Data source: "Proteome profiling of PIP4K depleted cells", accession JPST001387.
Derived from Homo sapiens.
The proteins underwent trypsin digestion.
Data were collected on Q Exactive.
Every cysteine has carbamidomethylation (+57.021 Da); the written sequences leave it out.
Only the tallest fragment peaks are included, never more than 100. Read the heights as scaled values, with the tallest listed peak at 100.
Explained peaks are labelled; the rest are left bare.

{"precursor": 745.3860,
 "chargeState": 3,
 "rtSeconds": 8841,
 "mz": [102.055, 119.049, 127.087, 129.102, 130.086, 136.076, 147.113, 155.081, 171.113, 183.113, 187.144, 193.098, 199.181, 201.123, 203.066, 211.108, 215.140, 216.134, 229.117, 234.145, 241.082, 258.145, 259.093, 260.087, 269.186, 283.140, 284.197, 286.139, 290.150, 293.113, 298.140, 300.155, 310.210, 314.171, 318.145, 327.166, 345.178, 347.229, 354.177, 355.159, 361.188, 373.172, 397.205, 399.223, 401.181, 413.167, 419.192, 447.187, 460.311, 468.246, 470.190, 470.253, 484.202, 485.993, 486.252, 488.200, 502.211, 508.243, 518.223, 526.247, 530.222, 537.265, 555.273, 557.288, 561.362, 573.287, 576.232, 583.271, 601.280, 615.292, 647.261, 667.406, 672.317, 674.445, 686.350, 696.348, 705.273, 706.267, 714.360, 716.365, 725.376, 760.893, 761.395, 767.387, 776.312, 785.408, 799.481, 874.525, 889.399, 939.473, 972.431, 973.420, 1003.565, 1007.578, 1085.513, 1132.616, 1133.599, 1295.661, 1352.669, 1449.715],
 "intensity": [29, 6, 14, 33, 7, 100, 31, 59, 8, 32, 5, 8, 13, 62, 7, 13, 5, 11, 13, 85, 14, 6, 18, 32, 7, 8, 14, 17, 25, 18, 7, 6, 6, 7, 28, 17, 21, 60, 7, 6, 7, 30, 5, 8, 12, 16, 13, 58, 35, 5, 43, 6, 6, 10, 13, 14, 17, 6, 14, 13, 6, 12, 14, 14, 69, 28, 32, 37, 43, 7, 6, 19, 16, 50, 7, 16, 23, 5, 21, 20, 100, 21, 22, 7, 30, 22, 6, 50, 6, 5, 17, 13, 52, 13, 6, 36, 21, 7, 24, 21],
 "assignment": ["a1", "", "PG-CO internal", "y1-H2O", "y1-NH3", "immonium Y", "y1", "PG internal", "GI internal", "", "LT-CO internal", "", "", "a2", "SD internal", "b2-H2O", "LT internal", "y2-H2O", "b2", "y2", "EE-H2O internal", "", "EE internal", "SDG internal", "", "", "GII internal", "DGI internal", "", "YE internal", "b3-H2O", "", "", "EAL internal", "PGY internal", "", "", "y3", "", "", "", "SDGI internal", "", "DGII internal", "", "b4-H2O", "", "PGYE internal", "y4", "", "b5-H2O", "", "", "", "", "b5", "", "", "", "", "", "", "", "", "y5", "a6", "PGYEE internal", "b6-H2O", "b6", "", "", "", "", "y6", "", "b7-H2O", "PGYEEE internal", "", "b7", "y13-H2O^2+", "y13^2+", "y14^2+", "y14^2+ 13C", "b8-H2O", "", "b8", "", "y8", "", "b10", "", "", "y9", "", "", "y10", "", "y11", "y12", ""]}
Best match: EVSDGIIAPGYEEEALTILSK
Match confidence: confident, 99%
Modifications: none | Calculated mass: 2233.1366 Da | Intensity explained: 75% | Backbone bonds with an ion: 16 of 20 | Taxon: Homo sapiens | Measured neutral mass: 2233.136 Da | Residues the ladder does not order: E1-V2, S3-G5, E14-A15